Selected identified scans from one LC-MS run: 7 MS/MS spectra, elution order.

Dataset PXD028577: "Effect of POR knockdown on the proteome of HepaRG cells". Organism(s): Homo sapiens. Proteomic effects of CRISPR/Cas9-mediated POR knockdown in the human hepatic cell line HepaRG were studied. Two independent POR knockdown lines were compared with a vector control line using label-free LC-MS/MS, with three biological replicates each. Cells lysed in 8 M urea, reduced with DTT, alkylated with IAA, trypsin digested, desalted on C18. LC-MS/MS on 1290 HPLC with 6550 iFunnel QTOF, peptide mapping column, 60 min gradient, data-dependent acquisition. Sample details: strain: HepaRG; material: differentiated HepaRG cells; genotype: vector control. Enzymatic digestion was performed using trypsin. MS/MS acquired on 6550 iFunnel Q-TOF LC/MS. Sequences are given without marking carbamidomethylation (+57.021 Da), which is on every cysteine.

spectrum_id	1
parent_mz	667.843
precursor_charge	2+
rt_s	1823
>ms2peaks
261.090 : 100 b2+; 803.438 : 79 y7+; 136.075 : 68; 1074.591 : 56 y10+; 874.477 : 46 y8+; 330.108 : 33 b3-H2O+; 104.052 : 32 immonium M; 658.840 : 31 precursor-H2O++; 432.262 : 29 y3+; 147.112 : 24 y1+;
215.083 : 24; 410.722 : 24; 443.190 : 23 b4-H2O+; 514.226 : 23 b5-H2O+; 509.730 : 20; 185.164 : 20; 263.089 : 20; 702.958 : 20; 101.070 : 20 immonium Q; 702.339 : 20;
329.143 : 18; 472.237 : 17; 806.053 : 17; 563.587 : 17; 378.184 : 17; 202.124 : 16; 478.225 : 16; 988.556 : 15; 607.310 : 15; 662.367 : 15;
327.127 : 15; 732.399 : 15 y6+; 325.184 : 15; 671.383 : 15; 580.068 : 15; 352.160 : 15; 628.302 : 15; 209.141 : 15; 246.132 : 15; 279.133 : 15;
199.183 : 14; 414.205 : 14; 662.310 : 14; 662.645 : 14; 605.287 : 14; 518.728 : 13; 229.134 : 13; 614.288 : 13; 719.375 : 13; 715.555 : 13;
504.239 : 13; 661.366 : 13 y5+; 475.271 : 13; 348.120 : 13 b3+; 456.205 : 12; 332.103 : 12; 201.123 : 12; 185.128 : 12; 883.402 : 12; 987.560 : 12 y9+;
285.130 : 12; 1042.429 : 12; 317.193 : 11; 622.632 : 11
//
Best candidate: MESIAAATQWVK (0.99)
Modifications: none; Matched intensity: 41%; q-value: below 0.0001; Protein's organism: Homo sapiens; Neutral mass: 1333.671 Da

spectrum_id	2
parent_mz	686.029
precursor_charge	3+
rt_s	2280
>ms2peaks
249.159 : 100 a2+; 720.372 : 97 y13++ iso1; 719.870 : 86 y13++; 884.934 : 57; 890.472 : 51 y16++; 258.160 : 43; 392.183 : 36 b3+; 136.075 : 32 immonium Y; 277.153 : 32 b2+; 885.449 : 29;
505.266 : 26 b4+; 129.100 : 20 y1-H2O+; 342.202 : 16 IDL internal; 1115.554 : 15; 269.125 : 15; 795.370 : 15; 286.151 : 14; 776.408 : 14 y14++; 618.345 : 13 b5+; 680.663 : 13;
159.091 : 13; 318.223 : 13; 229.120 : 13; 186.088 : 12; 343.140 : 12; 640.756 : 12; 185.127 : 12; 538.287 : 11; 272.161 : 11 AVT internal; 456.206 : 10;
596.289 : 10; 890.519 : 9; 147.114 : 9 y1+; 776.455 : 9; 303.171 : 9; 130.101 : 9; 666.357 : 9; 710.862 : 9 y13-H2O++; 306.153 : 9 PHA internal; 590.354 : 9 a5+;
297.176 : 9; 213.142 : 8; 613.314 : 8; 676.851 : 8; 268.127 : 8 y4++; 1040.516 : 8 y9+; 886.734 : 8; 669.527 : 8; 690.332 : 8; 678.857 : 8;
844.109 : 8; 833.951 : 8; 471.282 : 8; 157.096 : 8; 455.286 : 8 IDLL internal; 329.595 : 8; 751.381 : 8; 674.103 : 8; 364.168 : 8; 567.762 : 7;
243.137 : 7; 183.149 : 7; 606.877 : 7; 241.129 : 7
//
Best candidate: YIDLLPTSLPHAVTCDIK (0.90)
Modifications: only the fixed ones; Matched intensity: 53%; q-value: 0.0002; Protein's organism: Homo sapiens; Neutral mass: 2055.065 Da

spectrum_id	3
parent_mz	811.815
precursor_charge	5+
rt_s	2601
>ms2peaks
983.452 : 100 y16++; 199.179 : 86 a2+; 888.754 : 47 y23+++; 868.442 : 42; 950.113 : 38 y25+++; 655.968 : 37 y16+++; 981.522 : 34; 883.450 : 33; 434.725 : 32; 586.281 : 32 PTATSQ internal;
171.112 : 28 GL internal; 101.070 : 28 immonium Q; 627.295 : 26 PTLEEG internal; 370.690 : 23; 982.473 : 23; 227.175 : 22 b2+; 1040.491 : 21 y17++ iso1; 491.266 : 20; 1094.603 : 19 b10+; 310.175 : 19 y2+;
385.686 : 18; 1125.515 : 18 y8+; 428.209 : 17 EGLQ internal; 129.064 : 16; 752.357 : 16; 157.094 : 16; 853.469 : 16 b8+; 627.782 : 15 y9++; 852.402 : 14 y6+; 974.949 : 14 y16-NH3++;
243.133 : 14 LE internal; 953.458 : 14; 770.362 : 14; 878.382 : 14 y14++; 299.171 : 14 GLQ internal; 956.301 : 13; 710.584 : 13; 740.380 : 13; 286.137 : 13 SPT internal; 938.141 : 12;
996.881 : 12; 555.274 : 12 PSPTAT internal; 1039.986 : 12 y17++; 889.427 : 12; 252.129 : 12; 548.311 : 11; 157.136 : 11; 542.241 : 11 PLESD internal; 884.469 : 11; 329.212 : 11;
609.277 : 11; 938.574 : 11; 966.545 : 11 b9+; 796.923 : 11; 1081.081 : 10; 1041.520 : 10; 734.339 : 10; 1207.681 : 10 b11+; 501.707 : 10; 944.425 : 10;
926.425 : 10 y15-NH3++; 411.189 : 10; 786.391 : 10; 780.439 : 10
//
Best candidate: IIPTLEEGLQLPSPTATSQLPLESDAVECLNYQHYK (0.90)
Modifications: only the fixed ones; Matched intensity: 57%; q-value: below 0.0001; Protein's organism: Homo sapiens; Neutral mass: 4054.039 Da

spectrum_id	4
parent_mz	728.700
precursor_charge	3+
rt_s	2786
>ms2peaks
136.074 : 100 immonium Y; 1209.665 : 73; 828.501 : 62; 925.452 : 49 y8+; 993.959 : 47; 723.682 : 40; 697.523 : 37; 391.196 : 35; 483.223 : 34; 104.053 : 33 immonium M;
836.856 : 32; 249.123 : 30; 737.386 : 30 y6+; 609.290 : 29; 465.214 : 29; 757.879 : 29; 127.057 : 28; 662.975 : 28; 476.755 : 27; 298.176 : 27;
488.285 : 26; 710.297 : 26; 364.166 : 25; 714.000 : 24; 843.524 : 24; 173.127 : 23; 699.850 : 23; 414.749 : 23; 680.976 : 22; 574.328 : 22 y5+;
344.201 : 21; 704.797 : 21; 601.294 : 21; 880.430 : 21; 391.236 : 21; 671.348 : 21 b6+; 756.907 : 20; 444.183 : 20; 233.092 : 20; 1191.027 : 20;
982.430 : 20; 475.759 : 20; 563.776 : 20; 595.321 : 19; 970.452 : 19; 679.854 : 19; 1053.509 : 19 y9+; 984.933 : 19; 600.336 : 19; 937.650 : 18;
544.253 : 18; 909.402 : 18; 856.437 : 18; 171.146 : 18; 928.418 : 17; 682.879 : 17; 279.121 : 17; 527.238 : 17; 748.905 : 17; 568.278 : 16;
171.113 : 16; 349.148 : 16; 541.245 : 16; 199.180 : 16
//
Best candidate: SNGWILPTVYQGMYNAITR (0.90)
Modifications: none; Matched intensity: 16%; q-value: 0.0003; Protein's organism: Homo sapiens; Neutral mass: 2183.078 Da

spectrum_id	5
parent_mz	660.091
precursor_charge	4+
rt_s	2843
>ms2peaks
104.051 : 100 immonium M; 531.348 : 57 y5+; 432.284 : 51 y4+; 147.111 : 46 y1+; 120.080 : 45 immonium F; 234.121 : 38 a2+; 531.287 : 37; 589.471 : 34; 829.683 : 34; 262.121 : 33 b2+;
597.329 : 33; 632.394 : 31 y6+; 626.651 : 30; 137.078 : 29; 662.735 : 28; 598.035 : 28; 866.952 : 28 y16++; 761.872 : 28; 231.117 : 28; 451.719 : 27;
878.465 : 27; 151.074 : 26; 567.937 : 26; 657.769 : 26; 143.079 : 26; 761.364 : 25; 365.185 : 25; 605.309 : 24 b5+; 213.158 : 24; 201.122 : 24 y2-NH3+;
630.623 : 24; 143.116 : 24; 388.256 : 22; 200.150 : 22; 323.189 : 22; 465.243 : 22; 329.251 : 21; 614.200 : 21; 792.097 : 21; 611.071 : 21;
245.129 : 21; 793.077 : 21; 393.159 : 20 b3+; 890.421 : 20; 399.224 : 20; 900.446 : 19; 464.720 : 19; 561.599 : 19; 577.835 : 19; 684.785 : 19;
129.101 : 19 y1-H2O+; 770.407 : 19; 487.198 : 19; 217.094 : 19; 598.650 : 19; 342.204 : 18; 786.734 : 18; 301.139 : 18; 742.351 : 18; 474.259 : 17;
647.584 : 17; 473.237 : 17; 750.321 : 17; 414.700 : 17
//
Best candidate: NFMVINSVAFDHADPSIFTVLTAK (0.90)
Modifications: none; Matched intensity: 31%; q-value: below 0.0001; Protein's organism: Homo sapiens; Neutral mass: 2636.335 Da

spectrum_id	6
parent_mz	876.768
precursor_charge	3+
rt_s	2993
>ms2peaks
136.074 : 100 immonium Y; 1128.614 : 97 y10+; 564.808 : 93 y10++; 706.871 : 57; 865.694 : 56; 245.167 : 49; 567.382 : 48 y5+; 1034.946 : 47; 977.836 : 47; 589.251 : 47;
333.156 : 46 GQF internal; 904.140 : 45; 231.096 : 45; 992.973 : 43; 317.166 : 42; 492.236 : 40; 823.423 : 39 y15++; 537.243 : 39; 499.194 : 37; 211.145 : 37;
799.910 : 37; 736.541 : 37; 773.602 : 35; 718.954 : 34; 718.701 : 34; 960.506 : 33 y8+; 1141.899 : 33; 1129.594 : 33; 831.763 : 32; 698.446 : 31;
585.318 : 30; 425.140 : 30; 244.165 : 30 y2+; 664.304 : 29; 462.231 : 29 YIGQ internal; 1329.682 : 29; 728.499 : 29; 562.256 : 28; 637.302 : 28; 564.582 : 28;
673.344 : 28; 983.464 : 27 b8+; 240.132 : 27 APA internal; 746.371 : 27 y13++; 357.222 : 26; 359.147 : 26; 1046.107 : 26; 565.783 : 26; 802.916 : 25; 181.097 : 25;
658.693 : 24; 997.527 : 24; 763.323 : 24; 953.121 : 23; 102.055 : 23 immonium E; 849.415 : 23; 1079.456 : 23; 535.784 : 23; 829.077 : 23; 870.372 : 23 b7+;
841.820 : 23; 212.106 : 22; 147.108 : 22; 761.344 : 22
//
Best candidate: M[Oxidation]NYIGQFLPGYEAPAFMDPLLPK (0.90)
Modifications: oxidation on M1; Matched intensity: 28%; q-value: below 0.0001; Protein's organism: Homo sapiens; Neutral mass: 2627.282 Da

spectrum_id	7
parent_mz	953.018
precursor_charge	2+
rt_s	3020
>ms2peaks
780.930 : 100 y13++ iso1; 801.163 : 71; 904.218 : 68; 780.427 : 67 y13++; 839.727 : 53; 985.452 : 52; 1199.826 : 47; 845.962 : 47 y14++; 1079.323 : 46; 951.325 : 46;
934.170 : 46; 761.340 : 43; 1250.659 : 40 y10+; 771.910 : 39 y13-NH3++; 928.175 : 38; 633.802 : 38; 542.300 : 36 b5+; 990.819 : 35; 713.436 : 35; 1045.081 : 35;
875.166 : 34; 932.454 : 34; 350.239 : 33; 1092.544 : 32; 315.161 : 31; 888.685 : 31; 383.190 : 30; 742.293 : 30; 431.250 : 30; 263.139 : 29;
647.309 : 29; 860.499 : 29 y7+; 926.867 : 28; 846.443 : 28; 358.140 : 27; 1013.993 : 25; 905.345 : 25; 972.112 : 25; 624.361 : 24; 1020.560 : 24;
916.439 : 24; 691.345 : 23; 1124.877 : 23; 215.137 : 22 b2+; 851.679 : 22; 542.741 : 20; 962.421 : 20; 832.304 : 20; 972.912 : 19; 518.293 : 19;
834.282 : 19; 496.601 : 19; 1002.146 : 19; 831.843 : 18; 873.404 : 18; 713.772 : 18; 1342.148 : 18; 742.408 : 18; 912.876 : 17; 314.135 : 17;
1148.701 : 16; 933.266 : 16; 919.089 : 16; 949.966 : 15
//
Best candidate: ITMPVIFNEPLSFLQR (0.90)
Modifications: none; Matched intensity: 19%; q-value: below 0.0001; Protein's organism: Homo sapiens; Neutral mass: 1904.021 Da